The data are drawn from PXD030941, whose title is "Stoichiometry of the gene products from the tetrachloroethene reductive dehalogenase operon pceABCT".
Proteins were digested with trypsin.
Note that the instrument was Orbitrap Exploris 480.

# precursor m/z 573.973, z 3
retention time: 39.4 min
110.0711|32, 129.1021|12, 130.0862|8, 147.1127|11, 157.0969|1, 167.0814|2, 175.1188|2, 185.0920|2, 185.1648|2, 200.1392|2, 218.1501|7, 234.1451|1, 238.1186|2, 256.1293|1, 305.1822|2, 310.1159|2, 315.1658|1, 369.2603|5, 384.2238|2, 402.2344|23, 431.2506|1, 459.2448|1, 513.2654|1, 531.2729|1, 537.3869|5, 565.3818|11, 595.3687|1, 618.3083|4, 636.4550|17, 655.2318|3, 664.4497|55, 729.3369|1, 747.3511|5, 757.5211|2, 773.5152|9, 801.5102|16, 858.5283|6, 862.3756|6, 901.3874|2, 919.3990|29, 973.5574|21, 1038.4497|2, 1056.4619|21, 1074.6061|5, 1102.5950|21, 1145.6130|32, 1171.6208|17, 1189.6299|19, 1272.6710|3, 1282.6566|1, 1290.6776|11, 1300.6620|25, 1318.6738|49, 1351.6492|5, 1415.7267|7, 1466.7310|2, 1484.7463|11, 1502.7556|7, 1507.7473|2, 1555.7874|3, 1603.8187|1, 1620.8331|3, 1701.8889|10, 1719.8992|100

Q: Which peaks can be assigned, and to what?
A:
m/z 147.1127: y1
m/z 218.1501: y2
m/z 305.1822: y3
m/z 402.2344: y4
m/z 531.2729: y5
m/z 618.3083: y6
m/z 747.3511: y7
m/z 862.3756: y8
m/z 919.3990: y9
m/z 1056.4619: y10
m/z 1351.6492: y13
m/z 1507.7473: y14
m/z 1620.8331: y15
m/z 369.2603: b3
m/z 565.3818: b5
m/z 664.4497: b6
m/z 801.5102: b7
m/z 858.5283: b8
m/z 973.5574: b9
m/z 1102.5950: b10
m/z 1189.6299: b11
m/z 1318.6738: b12
m/z 1415.7267: b13
m/z 1502.7556: b14
m/z 129.1021: y1-H2O
m/z 130.0862: y1-NH3
m/z 200.1392: y2-H2O
m/z 384.2238: y4-H2O
m/z 513.2654: y5-H2O
m/z 729.3369: y7-H2O
m/z 901.3874: y9-H2O
m/z 1038.4497: y10-H2O
m/z 1603.8187: y15-NH3
m/z 1171.6208: b11-H2O
m/z 1300.6620: b12-H2O
m/z 1484.7463: b14-H2O
m/z 1555.7874: b15-H2O
m/z 185.1648: a2
m/z 537.3869: a5
m/z 636.4550: a6
m/z 773.5152: a7
m/z 1074.6061: a10
m/z 1290.6776: a12
m/z 1719.8992: precursor
m/z 157.0969: PS-CO internal
m/z 167.0814: PS-H2O internal
m/z 185.0920: PS internal
m/z 238.1186: PSA-H2O internal
m/z 256.1293: PSA internal
m/z 310.1159: HGD internal
m/z 110.0711: Imm-H

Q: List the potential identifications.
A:
#1 VLRPVVHGDESEPSAK 99%